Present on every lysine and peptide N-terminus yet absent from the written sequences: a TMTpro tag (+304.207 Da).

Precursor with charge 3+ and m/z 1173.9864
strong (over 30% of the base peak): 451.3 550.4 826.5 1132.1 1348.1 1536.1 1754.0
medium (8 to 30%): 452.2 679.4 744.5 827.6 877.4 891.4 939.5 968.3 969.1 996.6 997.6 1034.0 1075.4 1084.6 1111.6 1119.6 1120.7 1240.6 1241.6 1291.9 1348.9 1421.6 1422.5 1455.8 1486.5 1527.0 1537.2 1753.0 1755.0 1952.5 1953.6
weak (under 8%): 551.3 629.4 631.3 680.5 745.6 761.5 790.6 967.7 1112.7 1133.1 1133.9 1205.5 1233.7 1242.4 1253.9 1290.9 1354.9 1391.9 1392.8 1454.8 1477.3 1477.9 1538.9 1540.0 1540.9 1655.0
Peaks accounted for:
y1 +K: 451.3
y2 +V: 550.4
y3 +E: 679.4
y4 +F: 826.5
y5 +I: 939.5
y6 +G: 996.6
y7 +D: 1111.6
y8 +E: 1240.6
y10 +TI: 1454.8
b3 +NVL: 631.3
b4 +I: 744.5
b5 +F: 891.4
b7 +DL: 1119.6
b9 +GG: 1233.7
b11 +GT: 1391.9
b12 +F: 1538.9
b14 +DV: 1753.0
b14^2: 877.4
b17^2 +SIL: 1034.0
b18^2 +T: 1084.6
b23^2: 1348.1
b24^2 +F: 1421.6
b16-18^2: 968.3
b21-18^2: 1253.9
y1+i: 452.2
y2+i: 551.3
y3+i: 680.5
b4+i: 745.6
y6+i: 997.6
y7+i: 1112.7
y8+i: 1241.6
b11+i: 1392.8
b12+i: 1540.0
Ranking:
- NVLIFDLGGGTFDVSILTIEDGIFEVK (99%)
Modifications: only the fixed ones
Error: -1.0 ppm
Matched intensity: 46%
Bonds covered: 18 of 26

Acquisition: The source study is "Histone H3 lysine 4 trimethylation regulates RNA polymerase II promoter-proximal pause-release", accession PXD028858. Sample: Mus musculus. Sample conditions: strain: E14 embryonic stem cells, DPY30-mAID; material: cells; extract: immunoprecipitate; mixed conditions: vehicle (DMSO) 0 h and auxin 8 h; anti-RNA polymerase II and IgG control pull-downs. The enzyme used for digestion was trypsin. Instrument: Orbitrap Fusion Lumos; fragmentation: CID. Fragments were measured at unit resolution, so match them within 0.5 m/z.